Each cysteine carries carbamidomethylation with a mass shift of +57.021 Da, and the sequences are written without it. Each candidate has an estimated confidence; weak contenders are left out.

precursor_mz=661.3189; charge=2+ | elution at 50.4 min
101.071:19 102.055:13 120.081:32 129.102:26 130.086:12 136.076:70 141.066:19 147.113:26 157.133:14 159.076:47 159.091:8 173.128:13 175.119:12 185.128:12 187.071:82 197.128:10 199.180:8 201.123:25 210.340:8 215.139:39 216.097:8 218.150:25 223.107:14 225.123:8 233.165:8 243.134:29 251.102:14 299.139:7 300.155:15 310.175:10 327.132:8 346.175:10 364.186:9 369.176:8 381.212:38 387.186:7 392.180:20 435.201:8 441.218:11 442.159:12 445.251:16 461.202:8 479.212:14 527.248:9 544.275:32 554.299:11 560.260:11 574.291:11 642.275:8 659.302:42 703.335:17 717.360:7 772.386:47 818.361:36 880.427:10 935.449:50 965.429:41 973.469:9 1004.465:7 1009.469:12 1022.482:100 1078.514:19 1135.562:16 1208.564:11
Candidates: {"GEISYIDYYAK": 0.99}
Chemical formula: C62H88N12O20
Monoisotopic mass: 1320.6238 Da
Mass error: -0.4 ppm
Explained intensity: 67%
Observed mass: 1320.623 Da
Order not shown by the fragments: G1-E2
Annotation:
y8	1022.482
b2	187.071
immonium Y	136.076
y7	935.449
y6	772.386
a2	159.076
y5	659.302
int(EI-CO)	215.139
y3	381.212
y4	544.275
int(EI)	243.134
y1-H2O	129.102
y1	147.113
y2-NH3	201.123
y2	218.150
int(YID)	392.180
y9	1135.562
b3	300.155
int(SY-CO)	223.107
int(SYID)	479.212
int(SY)	251.102
immonium E	102.055
int(DYY)	442.159
y1-NH3	130.086
y4-NH3	527.248
y3-NH3	364.186
int(YY)	327.132
b4-H2O	369.176
y5-NH3	642.275
int(EI-H2O)	225.123
int(YY-CO)	299.139
y8-H2O	1004.465
b4	387.186

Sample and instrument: Sampled organism(s): Actinia fragacea. Experimental condition: material: nematocysts; extract: SDT buffer protein extract, trypsin digest. The protein sample was treated with trypsin for digestion. The mass spectrometer used for acquisition was Q Exactive HF.